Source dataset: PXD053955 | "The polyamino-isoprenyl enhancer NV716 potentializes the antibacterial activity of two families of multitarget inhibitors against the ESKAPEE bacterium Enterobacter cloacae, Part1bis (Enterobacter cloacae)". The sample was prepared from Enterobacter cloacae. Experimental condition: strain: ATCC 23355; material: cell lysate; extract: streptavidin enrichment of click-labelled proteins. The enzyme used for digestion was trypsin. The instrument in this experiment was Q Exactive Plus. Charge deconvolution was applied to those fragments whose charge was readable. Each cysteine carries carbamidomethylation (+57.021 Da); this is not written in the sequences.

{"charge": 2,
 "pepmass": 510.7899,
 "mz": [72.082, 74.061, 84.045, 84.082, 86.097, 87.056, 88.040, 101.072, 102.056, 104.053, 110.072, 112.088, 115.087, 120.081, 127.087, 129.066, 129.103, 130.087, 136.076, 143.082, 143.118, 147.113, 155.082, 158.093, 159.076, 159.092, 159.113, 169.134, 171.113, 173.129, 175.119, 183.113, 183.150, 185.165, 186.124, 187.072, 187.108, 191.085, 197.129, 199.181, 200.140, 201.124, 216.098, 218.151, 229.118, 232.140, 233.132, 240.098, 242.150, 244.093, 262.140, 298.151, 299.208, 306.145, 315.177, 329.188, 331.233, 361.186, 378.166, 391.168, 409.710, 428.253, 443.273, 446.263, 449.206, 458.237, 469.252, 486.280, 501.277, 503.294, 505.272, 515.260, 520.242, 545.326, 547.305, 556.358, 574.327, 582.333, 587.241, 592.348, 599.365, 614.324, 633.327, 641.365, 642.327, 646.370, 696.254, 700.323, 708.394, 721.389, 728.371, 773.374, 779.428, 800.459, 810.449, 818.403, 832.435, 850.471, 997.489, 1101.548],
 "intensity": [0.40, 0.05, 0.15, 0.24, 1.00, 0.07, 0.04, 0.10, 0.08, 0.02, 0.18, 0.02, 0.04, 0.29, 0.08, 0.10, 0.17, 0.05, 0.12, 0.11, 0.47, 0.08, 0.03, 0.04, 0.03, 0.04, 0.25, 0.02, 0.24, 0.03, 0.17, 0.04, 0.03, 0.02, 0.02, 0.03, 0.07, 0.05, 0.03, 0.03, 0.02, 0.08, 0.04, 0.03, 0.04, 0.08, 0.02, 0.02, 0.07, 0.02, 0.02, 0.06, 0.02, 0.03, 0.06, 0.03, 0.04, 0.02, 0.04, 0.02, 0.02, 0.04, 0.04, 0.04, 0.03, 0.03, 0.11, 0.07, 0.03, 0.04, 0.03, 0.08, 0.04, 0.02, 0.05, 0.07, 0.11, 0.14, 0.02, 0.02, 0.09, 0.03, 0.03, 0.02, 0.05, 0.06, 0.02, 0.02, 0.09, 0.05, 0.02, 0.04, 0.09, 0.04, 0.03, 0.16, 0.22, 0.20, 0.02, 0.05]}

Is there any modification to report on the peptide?
No, none.

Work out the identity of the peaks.
147.113 y1 +K | 218.151 y2 +A | 331.233 y3 +I | 446.263 y4 +D | 545.326 y5 +V | 708.394 y6 +Y | 779.428 y7 +A | 850.471 y8 +A | 171.113 b2 +AV | 242.150 b3 +A | 129.103 y1-H2O | 130.087 y1-NH3 | 200.140 y2-H2O | 201.124 y2-NH3 | 428.253 y4-H2O | 458.237 b5-H2O | 143.118 a2 | 306.145 AAY internal | 378.166 YVD internal | 449.206 AYVD internal | 72.082 V immonium | 84.082 K-NH3 immonium | 86.097 L/I immonium | 88.040 D immonium | 136.076 Y immonium

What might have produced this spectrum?
AVAAYVDIAK
Estimated probability: 99%

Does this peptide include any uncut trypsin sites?
No missed sites.

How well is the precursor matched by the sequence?
Theoretical m/z = 510.7898, thus error = +0.1 ppm.